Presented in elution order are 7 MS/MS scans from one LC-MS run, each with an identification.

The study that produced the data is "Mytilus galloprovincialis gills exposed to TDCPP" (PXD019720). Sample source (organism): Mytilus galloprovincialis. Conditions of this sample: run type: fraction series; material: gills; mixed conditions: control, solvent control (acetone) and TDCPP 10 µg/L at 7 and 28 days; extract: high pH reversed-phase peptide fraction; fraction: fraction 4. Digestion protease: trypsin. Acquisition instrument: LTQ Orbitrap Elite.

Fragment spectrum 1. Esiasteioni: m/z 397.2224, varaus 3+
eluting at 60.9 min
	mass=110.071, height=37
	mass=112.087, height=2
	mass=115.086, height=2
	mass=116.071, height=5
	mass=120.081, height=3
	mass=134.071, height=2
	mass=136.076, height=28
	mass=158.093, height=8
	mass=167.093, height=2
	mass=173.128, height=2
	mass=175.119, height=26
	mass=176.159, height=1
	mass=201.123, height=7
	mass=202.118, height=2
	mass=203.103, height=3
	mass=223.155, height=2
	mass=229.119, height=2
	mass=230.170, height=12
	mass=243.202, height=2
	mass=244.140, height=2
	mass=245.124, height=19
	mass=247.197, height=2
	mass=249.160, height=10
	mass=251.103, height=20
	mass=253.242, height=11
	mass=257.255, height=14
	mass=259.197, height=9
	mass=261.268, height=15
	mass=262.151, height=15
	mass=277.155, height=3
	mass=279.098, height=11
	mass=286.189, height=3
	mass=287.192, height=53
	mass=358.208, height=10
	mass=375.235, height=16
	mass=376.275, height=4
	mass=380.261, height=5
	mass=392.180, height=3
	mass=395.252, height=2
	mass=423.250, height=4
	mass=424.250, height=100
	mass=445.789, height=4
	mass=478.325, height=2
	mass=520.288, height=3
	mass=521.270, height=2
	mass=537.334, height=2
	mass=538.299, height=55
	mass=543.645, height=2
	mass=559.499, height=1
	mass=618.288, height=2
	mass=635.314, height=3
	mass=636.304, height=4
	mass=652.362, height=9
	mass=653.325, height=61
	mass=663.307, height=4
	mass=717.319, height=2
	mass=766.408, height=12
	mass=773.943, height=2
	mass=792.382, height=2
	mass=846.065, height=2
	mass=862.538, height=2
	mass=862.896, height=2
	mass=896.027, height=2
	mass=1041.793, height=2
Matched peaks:
175.12  y(1)
262.15  y(2)
375.24  y(3)
538.30  y(4)
653.33  y(5)
766.41  y(6)
287.19  b(1)
424.25  b(2)
537.33  b(3)
652.36  b(4)
158.09  y(1)-NH3
244.14  y(2)-H2O
245.12  y(2)-NH3
358.21  y(3)-NH3
520.29  y(4)-H2O
521.27  y(4)-NH3
635.31  y(5)-H2O
636.30  y(5)-NH3
259.20  a(1)
173.13  int. LS-CO
201.12  int. LS
229.12  int. ID
249.16  int. YL-CO
251.10  int. DY-CO
277.16  int. YL
279.10  int. DY
392.18  int. IDY
110.07  imm H
112.09  imm R-NH3
136.08  imm Y
230.17  intact tag
Best hit: [+229.1629]-GHIDYLSR - 0.99
Mass error: -0.0 ppm
Protein match: F-box protein 36 (MGAL_10B004627, A0A8B6GJP2)
Protein positions: 96-103
Neutral mass: 1188.645 Da

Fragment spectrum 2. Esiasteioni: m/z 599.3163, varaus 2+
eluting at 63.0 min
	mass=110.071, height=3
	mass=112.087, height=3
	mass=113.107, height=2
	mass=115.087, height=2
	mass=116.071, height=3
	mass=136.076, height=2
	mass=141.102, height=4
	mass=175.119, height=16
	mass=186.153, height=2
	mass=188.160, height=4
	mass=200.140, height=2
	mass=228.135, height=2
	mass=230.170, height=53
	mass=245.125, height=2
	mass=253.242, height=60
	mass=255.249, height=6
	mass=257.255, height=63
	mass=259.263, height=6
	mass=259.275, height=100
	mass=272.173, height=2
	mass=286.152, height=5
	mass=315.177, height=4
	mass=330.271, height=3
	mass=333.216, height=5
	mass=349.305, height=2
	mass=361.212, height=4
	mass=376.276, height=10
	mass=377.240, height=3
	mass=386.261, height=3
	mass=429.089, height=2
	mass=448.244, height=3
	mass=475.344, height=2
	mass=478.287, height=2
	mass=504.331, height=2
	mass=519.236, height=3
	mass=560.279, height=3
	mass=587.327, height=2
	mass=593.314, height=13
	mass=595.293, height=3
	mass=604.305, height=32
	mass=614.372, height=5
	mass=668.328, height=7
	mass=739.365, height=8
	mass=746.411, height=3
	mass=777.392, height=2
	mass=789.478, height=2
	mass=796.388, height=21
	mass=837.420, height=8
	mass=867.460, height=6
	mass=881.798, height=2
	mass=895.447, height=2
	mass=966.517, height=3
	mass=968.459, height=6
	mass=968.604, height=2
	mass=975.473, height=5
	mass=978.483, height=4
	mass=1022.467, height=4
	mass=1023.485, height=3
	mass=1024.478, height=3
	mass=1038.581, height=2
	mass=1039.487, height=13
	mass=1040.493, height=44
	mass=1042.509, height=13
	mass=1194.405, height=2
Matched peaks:
175.12  y(1)
587.33  y(6)
837.42  y(8)
361.21  b(1)
448.24  b(2)
668.33  b(4)
739.37  b(5)
796.39  b(6)
895.45  b(7)
286.15  y(2)-NH3
333.22  a(1)
867.46  a(7)
112.09  imm R-NH3
136.08  imm Y
230.17  intact tag
Best hit: [+229.1629]-MSYGAGVQR - 0.90
Mass error: +0.5 ppm
Protein match: 3'(2'),5'-bisphosphate nucleotidase 1 (MGAL_10B044150, A0A8B6HIA5)
Protein positions: 159-167
Neutral mass: 1196.618 Da

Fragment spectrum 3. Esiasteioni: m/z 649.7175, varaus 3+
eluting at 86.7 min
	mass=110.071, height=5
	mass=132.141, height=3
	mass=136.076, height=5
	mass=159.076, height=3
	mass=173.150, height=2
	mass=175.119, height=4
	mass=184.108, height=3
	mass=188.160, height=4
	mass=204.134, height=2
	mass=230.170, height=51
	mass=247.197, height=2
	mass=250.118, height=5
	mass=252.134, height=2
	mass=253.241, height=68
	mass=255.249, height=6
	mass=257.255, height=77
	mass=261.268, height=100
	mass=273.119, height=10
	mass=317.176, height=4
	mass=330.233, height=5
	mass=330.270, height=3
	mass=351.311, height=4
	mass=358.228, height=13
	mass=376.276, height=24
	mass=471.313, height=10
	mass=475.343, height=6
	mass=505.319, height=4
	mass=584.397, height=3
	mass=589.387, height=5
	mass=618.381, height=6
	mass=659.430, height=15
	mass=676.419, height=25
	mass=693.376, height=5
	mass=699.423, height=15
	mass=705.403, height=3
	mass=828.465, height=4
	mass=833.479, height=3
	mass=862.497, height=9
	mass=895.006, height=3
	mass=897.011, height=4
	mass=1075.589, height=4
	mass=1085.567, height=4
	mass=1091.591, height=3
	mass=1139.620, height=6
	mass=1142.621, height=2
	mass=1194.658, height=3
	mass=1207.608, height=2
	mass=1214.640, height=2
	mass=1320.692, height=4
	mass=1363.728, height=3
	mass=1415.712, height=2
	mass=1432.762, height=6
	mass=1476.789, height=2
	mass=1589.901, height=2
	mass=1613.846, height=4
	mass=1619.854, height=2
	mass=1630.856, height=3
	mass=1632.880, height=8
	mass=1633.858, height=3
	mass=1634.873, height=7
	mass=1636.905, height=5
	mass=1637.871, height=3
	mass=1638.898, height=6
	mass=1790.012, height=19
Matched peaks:
376.28  y(1)
505.32  y(2)
1589.90  y(9)
358.23  b(1)
471.31  b(2)
584.40  b(3)
699.42  b(4)
828.47  b(5)
1085.57  b(7)
330.23  a(1)
230.17  intact tag
Best hit: [+229.1629]-QLLDEQEK[+229.1629]EK[+229.1629] - 0.90
Mass error: +0.7 ppm
Protein match: VWFA domain-containing protein (MGAL_10B079265, A0A8B6FVB6)
Protein positions: 559-568
Neutral mass: 1946.131 Da

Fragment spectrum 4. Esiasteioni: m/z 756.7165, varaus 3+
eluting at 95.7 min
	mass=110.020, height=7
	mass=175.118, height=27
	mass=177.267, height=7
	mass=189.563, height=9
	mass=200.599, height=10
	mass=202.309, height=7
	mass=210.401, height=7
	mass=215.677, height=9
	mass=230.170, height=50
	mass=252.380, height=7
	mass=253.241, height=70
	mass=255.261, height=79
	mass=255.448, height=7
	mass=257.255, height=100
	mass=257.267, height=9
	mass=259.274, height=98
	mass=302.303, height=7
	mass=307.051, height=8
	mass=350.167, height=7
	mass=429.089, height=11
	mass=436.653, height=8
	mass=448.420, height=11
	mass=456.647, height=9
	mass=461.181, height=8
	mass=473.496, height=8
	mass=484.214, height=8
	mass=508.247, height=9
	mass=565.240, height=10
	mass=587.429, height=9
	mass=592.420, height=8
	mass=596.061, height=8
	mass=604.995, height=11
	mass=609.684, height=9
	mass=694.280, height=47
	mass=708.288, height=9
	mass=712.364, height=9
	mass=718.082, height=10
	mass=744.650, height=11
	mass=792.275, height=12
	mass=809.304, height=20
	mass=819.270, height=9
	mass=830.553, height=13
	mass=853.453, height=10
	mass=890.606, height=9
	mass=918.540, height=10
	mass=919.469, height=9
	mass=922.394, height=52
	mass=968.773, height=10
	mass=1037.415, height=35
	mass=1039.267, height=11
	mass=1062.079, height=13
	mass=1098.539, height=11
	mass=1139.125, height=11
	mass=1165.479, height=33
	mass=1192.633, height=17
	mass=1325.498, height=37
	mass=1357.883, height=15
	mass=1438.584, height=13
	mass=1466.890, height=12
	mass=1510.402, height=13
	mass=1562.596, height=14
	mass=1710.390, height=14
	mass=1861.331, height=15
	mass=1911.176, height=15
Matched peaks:
175.12  y(1)
565.24  y(4)
694.28  y(5)
809.30  y(6)
922.39  y(7)
1037.42  y(8)
1165.48  y(9)
1325.50  y(10)
1438.58  y(11)
587.43  b(1)
830.55  b(4)
792.28  y(6)-NH3
230.17  intact tag
Best hit: [+229.1629]-K[+229.1629]VGSLC[+57.0215]QDIDEC[+57.0215]TER - 0.99
Mass error: -0.7 ppm
Protein match: Uncharacterized protein (MGAL_10B012551, A0A8B6H523)
Protein positions: 815-829
Neutral mass: 2267.128 Da

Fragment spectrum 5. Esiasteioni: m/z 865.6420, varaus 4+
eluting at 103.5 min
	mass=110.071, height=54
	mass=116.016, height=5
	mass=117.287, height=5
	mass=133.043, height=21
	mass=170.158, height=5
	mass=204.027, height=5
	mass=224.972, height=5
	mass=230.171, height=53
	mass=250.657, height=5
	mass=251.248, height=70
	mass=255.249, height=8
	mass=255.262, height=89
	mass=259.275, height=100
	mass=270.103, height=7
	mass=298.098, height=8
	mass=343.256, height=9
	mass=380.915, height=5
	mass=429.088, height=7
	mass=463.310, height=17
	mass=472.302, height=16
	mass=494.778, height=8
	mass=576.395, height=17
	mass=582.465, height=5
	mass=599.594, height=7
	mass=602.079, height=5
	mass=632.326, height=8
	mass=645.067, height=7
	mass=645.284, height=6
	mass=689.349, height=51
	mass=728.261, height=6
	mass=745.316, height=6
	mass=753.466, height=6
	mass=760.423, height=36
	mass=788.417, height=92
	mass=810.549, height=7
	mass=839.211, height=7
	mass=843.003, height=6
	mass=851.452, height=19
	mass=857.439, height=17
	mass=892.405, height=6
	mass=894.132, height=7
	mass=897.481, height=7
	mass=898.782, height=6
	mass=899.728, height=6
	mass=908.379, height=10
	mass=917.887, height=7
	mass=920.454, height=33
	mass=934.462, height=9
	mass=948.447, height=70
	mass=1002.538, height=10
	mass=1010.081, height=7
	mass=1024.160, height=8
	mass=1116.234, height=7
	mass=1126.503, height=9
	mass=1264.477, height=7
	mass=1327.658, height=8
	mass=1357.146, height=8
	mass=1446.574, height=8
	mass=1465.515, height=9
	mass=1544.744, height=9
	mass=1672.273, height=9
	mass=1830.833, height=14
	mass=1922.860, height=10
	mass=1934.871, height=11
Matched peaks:
463.31  y(2)
576.40  y(3)
851.45  y(5)
1126.50  y(7)
343.26  b(1)
472.30  b(2)
632.33  b(3)
689.35  b(4)
788.42  b(5)
948.45  b(6)
760.42  a(5)
920.45  a(6)
110.07  imm H
133.04  imm C(cam)
230.17  intact tag
Best hit: [+229.1629]-LEC[+57.0215]GVC[+57.0215]HC[+57.0215]NDGWSGDK[+229.1629]C[+57.0215]DC[+57.0215]DISK[+229.1629] - 0.90
Mass error: -0.0 ppm
Protein match: Integrin beta (MGAL_10B063818, A0A8B6D8N2)
Protein positions: 672-694
Neutral mass: 3458.539 Da

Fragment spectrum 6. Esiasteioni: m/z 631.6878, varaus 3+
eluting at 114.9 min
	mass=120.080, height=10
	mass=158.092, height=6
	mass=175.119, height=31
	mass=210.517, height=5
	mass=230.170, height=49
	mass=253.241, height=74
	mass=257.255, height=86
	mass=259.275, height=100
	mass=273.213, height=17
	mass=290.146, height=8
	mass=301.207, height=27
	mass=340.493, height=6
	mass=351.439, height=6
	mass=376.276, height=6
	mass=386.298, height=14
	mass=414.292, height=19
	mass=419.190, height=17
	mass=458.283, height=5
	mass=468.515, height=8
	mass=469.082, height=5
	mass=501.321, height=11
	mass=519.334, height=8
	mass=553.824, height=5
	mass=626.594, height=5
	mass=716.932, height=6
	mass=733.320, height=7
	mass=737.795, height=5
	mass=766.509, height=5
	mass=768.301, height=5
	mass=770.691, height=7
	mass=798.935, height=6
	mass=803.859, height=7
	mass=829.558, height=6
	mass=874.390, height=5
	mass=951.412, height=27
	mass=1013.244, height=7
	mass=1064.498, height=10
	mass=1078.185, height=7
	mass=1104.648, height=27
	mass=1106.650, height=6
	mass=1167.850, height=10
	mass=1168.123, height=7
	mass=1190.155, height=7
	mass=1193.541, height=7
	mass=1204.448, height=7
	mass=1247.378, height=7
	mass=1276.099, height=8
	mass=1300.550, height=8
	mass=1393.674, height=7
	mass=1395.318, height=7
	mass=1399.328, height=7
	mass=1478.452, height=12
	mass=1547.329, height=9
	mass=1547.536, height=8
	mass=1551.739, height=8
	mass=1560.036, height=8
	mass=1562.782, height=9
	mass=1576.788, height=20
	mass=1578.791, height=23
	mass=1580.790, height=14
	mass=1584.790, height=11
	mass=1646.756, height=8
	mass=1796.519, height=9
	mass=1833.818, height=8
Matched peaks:
175.12  y(1)
290.15  y(2)
419.19  y(3)
733.32  y(6)
951.41  y(8)
1064.50  y(9)
1193.54  y(10)
829.56  b(3)
158.09  y(1)-NH3
120.08  imm F
230.17  intact tag
Best hit: [+229.1629]-LK[+229.1629]EIAFQADEDR - 0.90
Mass error: +0.3 ppm
Neutral mass: 1892.042 Da

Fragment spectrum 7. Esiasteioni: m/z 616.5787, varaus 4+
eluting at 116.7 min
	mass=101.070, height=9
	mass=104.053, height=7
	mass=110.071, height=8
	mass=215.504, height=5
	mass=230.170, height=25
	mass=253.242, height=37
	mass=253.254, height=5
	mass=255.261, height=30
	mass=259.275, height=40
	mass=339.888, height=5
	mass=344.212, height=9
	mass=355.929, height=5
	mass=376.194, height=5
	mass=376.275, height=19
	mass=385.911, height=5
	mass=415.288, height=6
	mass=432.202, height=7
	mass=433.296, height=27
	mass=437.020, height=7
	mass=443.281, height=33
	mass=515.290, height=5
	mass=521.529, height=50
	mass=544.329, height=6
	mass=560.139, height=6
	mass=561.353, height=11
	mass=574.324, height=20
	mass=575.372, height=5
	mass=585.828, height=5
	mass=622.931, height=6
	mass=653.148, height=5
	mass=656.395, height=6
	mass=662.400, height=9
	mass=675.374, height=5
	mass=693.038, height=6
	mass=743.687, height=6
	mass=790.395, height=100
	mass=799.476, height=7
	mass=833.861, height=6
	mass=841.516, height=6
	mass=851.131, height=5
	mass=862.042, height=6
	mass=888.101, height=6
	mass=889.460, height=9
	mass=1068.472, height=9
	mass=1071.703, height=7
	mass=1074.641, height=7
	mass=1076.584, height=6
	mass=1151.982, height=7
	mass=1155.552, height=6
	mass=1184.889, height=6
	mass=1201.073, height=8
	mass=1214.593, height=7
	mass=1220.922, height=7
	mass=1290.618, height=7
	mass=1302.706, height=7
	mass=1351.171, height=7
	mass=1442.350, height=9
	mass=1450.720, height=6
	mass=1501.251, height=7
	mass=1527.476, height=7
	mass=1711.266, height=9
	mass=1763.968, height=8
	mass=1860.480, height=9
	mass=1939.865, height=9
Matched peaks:
376.28  y(1)
433.30  y(2)
561.35  y(3)
662.40  y(4)
344.21  b(1)
443.28  b(2)
574.32  b(3)
675.37  b(4)
790.40  b(5)
889.46  b(6)
544.33  y(3)-NH3
415.29  a(2)
101.07  imm Q
104.05  imm M
230.17  intact tag
Best hit: [+229.1629]-NVMTDVQSLDRDPTTQGK[+229.1629] - 0.99
Mass error: +0.7 ppm
Protein match: Saposin (MGAL_10B011361, A0A8B6D0W8)
Protein positions: 277-294
Neutral mass: 2462.286 Da